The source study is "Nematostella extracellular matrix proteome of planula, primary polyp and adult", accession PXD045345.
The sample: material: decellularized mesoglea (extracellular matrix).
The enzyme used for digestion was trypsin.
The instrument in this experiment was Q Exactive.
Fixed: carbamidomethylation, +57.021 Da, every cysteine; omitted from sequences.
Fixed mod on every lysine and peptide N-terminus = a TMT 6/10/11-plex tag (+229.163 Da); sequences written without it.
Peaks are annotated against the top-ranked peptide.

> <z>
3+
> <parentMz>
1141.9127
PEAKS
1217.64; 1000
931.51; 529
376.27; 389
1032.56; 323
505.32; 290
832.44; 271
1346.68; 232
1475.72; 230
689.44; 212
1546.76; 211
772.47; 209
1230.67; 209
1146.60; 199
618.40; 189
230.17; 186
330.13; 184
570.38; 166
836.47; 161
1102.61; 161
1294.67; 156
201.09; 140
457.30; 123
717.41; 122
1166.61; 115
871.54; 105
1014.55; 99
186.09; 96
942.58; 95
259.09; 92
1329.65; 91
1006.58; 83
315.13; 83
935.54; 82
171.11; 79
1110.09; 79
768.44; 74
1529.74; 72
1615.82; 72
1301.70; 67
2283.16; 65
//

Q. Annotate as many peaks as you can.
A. 1217.64 b10 | 931.51 b7 | 376.27 y1 | 1032.56 b8 | 505.32 y2 | 832.44 b6 | 1346.68 b11 | 1475.72 b12 | 689.44 y4 | 1546.76 b13 | 772.47 y5-CH4SO | 1230.67 y10-CH4SO | 1146.60 b9 | 618.40 y3 | 230.17 tag ion | 330.13 internal AEE | 570.38 b4 | 836.47 y5 | 1102.61 y8-CH4SO | 1294.67 y10 | 201.09 internal AE | 457.30 b3 | 717.41 b5 | 1166.61 y8 | 871.54 y6-CH4SO | 1014.55 b8-H2O | 186.09 internal NA | 942.58 y7-CH4SO | 259.09 internal EE | 1329.65 b11-NH3 | 1006.58 y7 | 315.13 internal NAE | 935.54 y6 | 171.11 internal GI | 768.44 b6-CH4SO | 1529.74 b13-NH3 | 1615.82 y14-CH4SO | 1301.70 y11-CH4SO

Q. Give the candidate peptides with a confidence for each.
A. {"GGIIM[Oxidation]DVTNAEEAVVAENAGACAVM[Oxidation]ALEK": "high, 99%"}

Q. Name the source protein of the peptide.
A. pyridoxal 5'-phosphate synthase (glutamine hydrolyzing) (NEMVEDRAFT_v1g194582, A7SXL5), residues 54 to 82.

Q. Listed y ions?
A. y1, y2, y3, y4, y5, y6, y7, y8 and y10.